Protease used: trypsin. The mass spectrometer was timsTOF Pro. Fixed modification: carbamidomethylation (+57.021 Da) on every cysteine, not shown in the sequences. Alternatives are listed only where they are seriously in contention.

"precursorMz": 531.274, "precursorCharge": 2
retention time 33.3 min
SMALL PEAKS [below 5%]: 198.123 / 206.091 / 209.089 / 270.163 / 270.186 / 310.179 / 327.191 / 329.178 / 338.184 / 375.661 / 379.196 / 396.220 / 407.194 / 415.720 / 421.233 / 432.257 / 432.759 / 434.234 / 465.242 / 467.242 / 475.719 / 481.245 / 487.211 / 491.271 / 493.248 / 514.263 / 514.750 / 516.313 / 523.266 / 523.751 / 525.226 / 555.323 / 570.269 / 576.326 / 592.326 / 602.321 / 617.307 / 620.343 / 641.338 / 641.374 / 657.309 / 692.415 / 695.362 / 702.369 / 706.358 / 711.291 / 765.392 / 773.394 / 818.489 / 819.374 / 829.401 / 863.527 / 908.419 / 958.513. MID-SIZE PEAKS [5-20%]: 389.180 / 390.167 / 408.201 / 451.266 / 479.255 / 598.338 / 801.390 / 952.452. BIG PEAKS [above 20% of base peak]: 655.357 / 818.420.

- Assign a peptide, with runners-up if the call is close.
  DKYGFIYR - 0.99

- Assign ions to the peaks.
  y6 = 818.420, y5 = 655.357, y4 = 598.338, y3 = 451.266, b3-NH3 = 390.167, y6-NH3 = 801.390, b3-H2O = 389.180, b3 = 407.194, y2 = 338.184, y7-NH3(2+) = 465.242, YGFI internal = 481.245, b6-H2O = 706.358, a3 = 379.196, y3-NH3 = 434.234

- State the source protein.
  Uncharacterized protein (EDS130_LOCUS19925, A0A814P037, Adineta ricciae), residues 218 to 225 (other genes whose proteins hold it: 15).

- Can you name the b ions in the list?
  b3.

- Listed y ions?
  y2, y3, y4, y5 and y6.